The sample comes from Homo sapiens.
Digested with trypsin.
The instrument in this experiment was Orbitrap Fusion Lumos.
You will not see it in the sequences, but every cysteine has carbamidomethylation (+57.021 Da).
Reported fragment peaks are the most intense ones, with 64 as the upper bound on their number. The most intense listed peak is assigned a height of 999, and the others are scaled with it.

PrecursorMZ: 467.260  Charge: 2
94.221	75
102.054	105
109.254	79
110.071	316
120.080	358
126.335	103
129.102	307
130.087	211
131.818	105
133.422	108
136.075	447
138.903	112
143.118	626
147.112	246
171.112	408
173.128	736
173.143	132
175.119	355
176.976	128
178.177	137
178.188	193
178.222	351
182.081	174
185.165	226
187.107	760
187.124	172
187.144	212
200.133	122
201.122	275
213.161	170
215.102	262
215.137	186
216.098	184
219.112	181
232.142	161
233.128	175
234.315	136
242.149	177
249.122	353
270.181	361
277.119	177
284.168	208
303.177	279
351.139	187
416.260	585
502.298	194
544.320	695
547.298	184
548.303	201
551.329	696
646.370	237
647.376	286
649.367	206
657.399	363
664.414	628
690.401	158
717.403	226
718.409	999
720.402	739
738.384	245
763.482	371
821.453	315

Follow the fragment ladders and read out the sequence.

Converting the precursor at m/z 467.260 (2+) to neutral mass gives 932.505 Da.

y series, reading in from the C-terminus, initial value water plus a proton (19.018):
y1 175.119: +156.101 = R
y2 232.142: +57.023 = G
y3 303.177: +71.035 = A
y4 416.260: +113.083 = L/I
y5 544.320: +128.060 = Q
y6 657.399: +113.079 = L/I
Step from the final y ion to the whole peptide (MH+): 276.11 = perhaps E + F (order unknown)

Result: {276.11}LQLAGR, incomplete where a mass is shown. Mass does not tell L from I, so L stands for either.

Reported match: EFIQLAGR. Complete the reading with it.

276.11: EF, 276.111 by calculation
Whole peptide: calculated 932.508 Da, measured 932.505.

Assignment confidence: confident, 99%
Identified fragments:
mz,ion
175.119,y1 +R
232.142,y2 +G
303.177,y3 +A
416.260,y4 +L
544.320,y5 +Q
657.399,y6 +I
277.119,b2 +EF
102.054,a1
249.122,a2
120.080,immonium F